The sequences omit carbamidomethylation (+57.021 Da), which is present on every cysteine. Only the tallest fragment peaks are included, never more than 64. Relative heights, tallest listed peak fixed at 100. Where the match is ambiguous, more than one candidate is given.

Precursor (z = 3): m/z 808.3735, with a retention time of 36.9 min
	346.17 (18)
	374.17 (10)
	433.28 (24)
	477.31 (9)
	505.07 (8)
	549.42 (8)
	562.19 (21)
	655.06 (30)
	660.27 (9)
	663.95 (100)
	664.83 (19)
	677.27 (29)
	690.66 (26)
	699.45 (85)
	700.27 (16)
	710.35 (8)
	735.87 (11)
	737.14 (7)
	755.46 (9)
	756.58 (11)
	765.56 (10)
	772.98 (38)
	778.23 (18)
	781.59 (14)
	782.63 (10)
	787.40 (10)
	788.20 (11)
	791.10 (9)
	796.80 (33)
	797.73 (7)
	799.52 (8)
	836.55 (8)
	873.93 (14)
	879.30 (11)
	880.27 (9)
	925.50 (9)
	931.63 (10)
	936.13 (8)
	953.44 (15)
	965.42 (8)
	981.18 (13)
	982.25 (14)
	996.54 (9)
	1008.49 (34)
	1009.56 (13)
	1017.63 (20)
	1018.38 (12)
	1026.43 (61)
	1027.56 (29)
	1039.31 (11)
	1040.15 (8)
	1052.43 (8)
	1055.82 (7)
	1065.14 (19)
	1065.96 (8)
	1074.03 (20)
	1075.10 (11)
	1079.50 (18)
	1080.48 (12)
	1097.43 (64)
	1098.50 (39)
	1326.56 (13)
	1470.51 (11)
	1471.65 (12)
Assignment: YIIATDTTFAPFEFEDESGNR - 0.99
Mods: none; Theoretical neutral mass: 2422.0965 Da; Cleavages seen: 10 of 20; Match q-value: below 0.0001; Taxon: Eubacterium limosum; Precursor neutral mass: 2422.099 Da
Assignments: 346.17 y3+ | 433.28 y4+ | 953.44 y8+ | 477.31 y8++ | 1326.56 y11+ | 663.95 y11++ | 699.45 y12++ | 772.98 y13++ | 982.25 y17++ | 1017.63 y18++ | 1074.03 y19++ | 778.23 b7+ | 879.30 b8+ | 1026.43 b9+ | 1097.43 b10+ | 549.42 b10++ | 1470.51 b13+ | 735.87 b13++ | 1039.31 b18++ | 788.20 y7-H2O+ | 936.13 y8-NH3+ | 1079.50 b10-H2O+ | 562.19 y5+ or b5+ | 660.27 y6-NH3+ or b6-NH3+ | 677.27 y6+ or b6+ | 873.93 y15++ or b15++ | 931.63 y16++ or b16++ | 1008.49 b9-H2O+ or y18-H2O++ | 1027.56 b9+ M+1 | 1080.48 b10-H2O+ M+1 | 1098.50 b10+ M+1 | 1471.65 b13+ M+1

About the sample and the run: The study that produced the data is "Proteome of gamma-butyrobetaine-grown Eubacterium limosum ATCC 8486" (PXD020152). The origin of the sample is Eubacterium limosum. The sample: strain: ATCC 8486; genome: CP019962.1; material: cells; treatment: gamma-butyrobetaine as growth substrate; dose: 50 mM; medium: defined anaerobic low salt medium. Proteins were subjected to digestion with trypsin. Data were collected on Orbitrap Fusion. The fragment scans are low resolution (about ±0.5 m/z).